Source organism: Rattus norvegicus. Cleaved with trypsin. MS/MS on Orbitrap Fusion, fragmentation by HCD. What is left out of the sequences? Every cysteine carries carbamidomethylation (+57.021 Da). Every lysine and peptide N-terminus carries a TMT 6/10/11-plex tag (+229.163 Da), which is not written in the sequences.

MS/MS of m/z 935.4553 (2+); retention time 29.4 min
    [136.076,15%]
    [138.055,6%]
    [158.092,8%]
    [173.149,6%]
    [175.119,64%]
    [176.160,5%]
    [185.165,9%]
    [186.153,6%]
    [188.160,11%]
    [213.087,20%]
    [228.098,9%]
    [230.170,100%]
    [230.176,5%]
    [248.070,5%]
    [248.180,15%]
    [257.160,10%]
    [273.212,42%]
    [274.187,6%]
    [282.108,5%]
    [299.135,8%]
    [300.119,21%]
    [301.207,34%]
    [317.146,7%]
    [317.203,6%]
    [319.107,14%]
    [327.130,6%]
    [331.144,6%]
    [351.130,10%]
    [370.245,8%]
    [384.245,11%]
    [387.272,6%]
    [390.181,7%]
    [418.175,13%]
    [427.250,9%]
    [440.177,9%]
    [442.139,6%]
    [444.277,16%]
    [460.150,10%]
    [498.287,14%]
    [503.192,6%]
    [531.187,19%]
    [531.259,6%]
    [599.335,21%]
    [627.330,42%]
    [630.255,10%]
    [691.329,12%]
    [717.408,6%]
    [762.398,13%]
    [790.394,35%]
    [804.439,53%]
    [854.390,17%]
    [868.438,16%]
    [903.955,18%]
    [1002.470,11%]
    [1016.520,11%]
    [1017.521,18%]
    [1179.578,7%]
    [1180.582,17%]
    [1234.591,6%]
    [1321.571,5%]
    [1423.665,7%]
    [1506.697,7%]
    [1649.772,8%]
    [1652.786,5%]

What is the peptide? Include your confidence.
AM[Oxidation]NEYPDSCAVLVR
Probability: 99%

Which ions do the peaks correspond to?
immonium Y (136.076) | y1-NH3 (158.092) | y1 (175.119) | intact tag (230.170) | y2-NH3 (257.160) | a1 (273.212) | y2 (274.187) | PDS-H2O internal (282.108) | PDS internal (300.119) | b1 (301.207) | SCA internal (319.107) | CAV internal (331.144) | y3-NH3 (370.245) | b2-CH4SO (384.245) | y3 (387.272) | SCAV internal (418.175) | PDSC internal (460.150) | b3-CH4SO (498.287) | PDSCA internal (531.187) | b4-CH4SO (627.330) | PDSCAV internal (630.255) | b4 (691.329) | y6 (717.408) | b5-CH4SO (790.394) | y7 (804.439) | b5 (854.390) | b7-CH4SO (1002.470) | y9 (1016.520) | y10 (1179.578)

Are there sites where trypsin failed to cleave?
None present.

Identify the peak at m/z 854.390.
What appears at m/z 854.390 is b5, namely the first 5 residues (AMNEY), charge 1+.